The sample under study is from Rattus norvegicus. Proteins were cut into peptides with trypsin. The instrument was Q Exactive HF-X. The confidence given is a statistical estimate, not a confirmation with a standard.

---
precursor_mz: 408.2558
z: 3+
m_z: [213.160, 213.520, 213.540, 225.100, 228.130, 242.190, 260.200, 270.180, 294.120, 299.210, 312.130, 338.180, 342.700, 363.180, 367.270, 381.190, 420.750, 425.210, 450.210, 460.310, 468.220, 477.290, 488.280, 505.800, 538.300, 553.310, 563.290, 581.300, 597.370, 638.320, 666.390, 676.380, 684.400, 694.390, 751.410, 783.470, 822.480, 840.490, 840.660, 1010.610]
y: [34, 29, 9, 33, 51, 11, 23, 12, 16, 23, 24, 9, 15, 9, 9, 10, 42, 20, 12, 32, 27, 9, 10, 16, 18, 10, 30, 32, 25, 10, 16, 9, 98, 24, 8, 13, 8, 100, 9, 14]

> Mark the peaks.
840.49: y8; 684.40: y6; 420.75: y8^2; 213.16: b2; 460.31: y4; 597.37: y5; 312.13: int SHS; 260.20: y2; 425.21: int SHSI; 505.80: y10^2; 294.12: int SHS-H2O; 666.39: y6-H2O; 342.70: y6^2; 783.47: y7; 270.18: b3; 477.29: y9^2; 338.18: int HSI; 822.48: y8-H2O

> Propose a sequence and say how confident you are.
LVGLGVSHSILK (confident)

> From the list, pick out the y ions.
y2, y4, y5, y6, y7, y8, y9 and y10.

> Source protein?
Cytochrome b-c1 complex subunit 2, mitochondrial (Uqcrc2, P32551), residues 219 to 230.